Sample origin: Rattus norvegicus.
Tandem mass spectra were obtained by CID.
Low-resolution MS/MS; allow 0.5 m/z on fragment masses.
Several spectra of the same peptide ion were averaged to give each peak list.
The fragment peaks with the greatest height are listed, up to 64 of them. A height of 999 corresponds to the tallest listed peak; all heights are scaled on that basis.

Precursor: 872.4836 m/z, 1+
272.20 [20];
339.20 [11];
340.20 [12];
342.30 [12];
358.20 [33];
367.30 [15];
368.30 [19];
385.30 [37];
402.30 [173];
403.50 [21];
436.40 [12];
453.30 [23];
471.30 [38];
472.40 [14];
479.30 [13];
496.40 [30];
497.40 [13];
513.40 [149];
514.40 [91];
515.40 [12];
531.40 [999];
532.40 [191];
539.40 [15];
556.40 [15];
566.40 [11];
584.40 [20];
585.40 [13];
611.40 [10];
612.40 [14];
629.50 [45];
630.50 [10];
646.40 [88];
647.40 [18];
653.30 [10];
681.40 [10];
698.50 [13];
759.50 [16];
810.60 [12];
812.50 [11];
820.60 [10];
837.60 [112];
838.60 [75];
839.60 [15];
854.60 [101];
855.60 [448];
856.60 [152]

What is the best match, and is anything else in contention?
LLDELNR - 99%

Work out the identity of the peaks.
531.40 [y_4] | 855.60 [parent-NH3] | 532.40 [y_4 M+1] | 402.30 [y_3] | 513.40 [y_4-H2O] | 854.60 [parent-H2O] | 646.40 [y_5] | 471.30 [b_4] | 453.30 [b_4-H2O] | 647.40 [y_5 M+1] | 472.40 [b_4 M+1]